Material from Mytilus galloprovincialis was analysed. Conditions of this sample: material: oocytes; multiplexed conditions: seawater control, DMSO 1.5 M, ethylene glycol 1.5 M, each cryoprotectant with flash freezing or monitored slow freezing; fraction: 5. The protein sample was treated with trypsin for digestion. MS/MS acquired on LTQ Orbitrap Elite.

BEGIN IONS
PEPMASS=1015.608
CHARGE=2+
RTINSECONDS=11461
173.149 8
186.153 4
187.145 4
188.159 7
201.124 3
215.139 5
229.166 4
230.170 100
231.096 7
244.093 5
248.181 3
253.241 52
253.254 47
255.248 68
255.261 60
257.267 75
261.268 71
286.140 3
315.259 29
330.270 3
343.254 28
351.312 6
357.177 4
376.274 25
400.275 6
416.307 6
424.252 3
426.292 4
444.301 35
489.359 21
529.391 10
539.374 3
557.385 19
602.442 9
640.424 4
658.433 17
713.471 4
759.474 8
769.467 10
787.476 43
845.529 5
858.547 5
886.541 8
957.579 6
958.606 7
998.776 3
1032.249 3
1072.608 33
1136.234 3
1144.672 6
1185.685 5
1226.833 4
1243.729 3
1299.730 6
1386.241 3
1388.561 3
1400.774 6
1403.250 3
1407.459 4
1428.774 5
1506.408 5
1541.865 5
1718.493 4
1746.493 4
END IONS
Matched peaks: 376.274: y1 +K[+229.1629] | 489.359: y2 +L | 602.442: y3 +L | 845.529: y5 +NE | 958.606: y6 +L | 1144.672: y8 +AD | 1243.729: y9 +V | 343.254: b1 +[+229.1629]-L | 444.301: b2 +T | 557.385: b3 +L | 658.433: b4 +T | 787.476: b5 +E | 886.541: b6 +V | 957.579: b7 +A | 1072.608: b8 +D | 1185.685: b9 +L | 1299.730: b10 +N | 1428.774: b11 +E | 1541.865: b12 +L | 713.471: y4-H2O | 426.292: b2-H2O | 539.374: b3-H2O | 640.424: b4-H2O | 769.467: b5-H2O | 315.259: a1 | 416.307: a2 | 529.391: a3 | 759.474: a5 | 858.547: a6 | 1400.774: a11 | 286.140: VAD internal | 357.177: LNE internal | 230.170: whole tag
Plausible peptides:
  [+229.1629]-LTLTEVADLNELLK[+229.1629] 0.99
Formula: C86[13C]8H162N18[15N]2O28
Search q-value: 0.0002